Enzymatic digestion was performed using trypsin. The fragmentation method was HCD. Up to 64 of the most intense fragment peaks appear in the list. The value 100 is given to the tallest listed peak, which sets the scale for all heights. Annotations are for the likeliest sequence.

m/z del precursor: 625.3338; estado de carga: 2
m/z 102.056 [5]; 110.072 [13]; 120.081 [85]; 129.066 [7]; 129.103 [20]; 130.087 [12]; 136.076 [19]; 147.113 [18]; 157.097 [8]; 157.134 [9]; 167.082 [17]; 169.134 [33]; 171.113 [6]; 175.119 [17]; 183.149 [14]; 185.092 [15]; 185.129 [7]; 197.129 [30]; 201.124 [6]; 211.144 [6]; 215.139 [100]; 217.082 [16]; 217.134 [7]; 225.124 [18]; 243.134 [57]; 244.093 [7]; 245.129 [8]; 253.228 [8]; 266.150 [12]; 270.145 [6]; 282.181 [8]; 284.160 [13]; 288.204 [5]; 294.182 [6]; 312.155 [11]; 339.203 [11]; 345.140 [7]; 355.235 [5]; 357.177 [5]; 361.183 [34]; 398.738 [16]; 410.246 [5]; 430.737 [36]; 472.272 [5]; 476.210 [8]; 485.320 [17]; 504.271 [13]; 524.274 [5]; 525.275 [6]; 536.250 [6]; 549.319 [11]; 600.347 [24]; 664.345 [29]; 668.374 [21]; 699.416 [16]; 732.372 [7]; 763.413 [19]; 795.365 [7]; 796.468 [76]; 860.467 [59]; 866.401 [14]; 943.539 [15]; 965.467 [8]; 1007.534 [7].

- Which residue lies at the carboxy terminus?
  The residue is lysine (K).

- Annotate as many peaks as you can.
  {"147.11": "y1 +K", "549.32": "y4 +VM[+15.9949]R", "664.35": "y5 +D", "763.41": "y6 +V", "860.47": "y7 +P", "430.74": "y7++", "1007.53": "y8 +F", "504.27": "y8++", "243.13": "b2 +EL", "129.10": "y1-H2O", "130.09": "y1-NH3", "485.32": "y4-CH4SO", "600.35": "y5-CH4SO", "699.42": "y6-CH4SO", "796.47": "y7-CH4SO", "398.74": "y7-CH4SO++", "943.54": "y8-CH4SO", "472.27": "y8-CH4SO++", "225.12": "b2-H2O", "102.06": "a1", "215.14": "a2", "169.13": "internal PV-CO", "197.13": "internal PV", "217.13": "internal FP-CO", "245.13": "internal FP", "312.16": "internal PVD", "120.08": "immonium F"}

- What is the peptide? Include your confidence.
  {"ELFPVDVM[+15.9949]RK": "99%"}

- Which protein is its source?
  Isobutyryl-CoA dehydrogenase, mitochondrial (ACAD8, Q9UKU7, Homo sapiens), residues 71 to 80.

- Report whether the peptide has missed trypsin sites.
  Missed sites: 1, after R9.

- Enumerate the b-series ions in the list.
  b2.